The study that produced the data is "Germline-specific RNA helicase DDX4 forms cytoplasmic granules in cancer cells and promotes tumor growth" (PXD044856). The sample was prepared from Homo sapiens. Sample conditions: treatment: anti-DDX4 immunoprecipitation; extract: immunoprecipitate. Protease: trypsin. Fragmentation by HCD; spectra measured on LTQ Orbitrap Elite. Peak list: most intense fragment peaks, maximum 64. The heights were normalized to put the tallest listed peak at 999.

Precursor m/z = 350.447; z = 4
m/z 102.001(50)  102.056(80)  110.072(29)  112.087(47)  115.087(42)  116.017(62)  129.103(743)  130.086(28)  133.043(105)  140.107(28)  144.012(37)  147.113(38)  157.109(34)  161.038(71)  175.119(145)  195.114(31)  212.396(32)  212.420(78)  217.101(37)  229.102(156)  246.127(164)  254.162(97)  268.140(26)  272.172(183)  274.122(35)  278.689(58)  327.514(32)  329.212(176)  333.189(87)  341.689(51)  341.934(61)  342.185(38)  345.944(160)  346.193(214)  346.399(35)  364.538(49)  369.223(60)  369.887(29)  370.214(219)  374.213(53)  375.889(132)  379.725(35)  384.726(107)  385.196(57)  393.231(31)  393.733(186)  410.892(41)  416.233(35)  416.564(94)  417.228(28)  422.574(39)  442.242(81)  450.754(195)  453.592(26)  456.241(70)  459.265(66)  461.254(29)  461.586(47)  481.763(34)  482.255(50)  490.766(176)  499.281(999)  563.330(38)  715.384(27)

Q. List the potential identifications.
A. C(cam)IKPNETKRPR, 0.99

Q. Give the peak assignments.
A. E immonium 102.056, R-NH3 immonium 112.087, a1 133.043, y1-H2O 157.109, y1 175.119, a2 246.127, y2-H2O 254.162, y2 272.172, b2 274.122, y4²⁺ 278.689, y5²⁺ 329.212, y8³⁺ 333.189, precursor-H2O⁴⁺ 345.944, precursor-NH3⁴⁺ 346.193, y9³⁺ 375.889, y6-H2O²⁺ 384.726, y6²⁺ 393.733, y7-NH3²⁺ 442.242, y7²⁺ 450.754, y8-NH3²⁺ 490.766, y8²⁺ 499.281, y9²⁺ 563.330